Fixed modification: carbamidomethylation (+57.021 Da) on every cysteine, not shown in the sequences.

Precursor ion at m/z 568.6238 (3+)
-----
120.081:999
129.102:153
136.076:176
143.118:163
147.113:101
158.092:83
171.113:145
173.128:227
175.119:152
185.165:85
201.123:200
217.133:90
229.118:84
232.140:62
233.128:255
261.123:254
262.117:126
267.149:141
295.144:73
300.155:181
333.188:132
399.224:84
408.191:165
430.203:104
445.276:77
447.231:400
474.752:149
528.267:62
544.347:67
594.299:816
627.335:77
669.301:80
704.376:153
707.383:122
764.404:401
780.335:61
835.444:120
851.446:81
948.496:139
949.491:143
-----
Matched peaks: y1 at 175.12 | y2 at 232.14 | y3 at 333.19 | y4 at 447.23 | y5 at 594.30 | y6 at 707.38 | y7 at 764.40 | y8 at 835.44 | y9 at 949.49 | b2 at 201.12 | y1-17 at 158.09 | y4-17 at 430.20 | a2 at 173.13 | internal GL-28 at 143.12 | internal GL at 171.11 | internal PY-28 at 233.13 | internal PY at 261.12 | internal FN at 262.12 | internal FF-28 at 267.15 | internal FF at 295.14 | internal PYF at 408.19 | internal PYFFN at 669.30 | imm. F at 120.08 | imm. Y at 136.08
ID: ISPYFFNAGLFNTGR, 0.99
Mods: none; Chemical formula: C81H114N20O21; Theoretical neutral mass: 1702.8467 Da; Error: +1.7 ppm; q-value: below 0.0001; Protein match: Orotate phosphoribosyltransferase (pyrE, B6EPQ7); Protein positions: 30-44; Taxon: Aliivibrio salmonicida

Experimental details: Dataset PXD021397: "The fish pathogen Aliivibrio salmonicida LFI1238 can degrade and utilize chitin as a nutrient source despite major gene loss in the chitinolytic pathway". The sample was obtained from Aliivibrio salmonicida LFI1238. Experimental condition: strain: LFI1238; medium: minimal medium with 1% beta-chitin as sole carbon source; time: mid-exponential phase. The enzyme used for digestion was trypsin. MS/MS on Q Exactive, fragmentation by HCD.